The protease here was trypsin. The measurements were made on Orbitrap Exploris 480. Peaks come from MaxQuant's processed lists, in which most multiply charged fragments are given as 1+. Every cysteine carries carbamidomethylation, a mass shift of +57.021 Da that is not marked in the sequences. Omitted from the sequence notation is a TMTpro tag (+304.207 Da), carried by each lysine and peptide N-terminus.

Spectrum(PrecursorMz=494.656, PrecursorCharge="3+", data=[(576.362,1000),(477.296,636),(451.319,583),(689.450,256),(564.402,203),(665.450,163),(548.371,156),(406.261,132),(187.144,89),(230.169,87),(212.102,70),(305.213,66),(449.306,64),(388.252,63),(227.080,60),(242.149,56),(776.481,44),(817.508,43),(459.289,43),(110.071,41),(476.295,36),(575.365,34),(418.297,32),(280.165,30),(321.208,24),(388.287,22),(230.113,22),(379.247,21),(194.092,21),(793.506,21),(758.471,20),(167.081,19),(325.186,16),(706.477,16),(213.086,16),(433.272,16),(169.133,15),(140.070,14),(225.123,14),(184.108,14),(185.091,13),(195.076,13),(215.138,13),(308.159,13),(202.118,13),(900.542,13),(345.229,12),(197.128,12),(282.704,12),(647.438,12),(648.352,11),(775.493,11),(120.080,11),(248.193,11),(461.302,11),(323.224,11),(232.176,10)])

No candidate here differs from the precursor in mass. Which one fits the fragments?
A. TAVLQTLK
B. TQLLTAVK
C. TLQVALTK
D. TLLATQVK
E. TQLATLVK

Choice A, TAVLQTLK.

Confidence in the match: very strong
Peak annotations:
451.319 → y1
564.402 → y2
282.704 → y2(2+)
665.450 → y3
793.506 → y4
406.261 → b1
477.296 → b2
576.362 → b3
689.450 → b4
817.508 → b5
647.438 → y3-H2O
775.493 → y4-H2O
776.481 → y4-NH3
388.252 → y4-H2O(2+)
459.289 → b2-H2O
900.542 → b6-H2O
449.306 → a2
548.371 → a3
187.144 → internal-TL-CO
197.128 → internal-TL-H2O
202.118 → internal-QT-CO
212.102 → internal-QT-H2O
215.138 → internal-TL
230.113 → internal-QT
242.149 → internal-LQ
305.213 → tag ion